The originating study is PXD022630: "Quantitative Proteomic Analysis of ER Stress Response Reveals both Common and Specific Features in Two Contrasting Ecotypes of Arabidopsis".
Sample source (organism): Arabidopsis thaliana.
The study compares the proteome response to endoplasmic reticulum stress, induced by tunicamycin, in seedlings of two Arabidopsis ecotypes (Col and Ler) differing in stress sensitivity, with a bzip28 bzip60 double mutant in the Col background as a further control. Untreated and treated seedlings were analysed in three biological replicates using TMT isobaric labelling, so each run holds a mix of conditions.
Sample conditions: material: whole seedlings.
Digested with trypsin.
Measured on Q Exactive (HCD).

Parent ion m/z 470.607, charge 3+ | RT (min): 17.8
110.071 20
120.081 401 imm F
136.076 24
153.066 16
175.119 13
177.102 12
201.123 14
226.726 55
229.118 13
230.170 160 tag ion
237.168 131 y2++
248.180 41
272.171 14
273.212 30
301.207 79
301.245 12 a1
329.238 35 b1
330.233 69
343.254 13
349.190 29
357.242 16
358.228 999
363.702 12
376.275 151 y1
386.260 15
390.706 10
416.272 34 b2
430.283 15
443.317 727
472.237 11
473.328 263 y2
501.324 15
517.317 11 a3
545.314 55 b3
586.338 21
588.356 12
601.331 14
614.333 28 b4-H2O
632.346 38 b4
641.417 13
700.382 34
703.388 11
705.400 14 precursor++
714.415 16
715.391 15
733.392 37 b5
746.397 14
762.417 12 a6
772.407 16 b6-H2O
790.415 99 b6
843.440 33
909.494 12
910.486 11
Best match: [TMT6plex]-VSESTGFPK[TMT6plex]
Chance of being right: 90%
Intensity explained: 38%
Observed mass: 1408.799 Da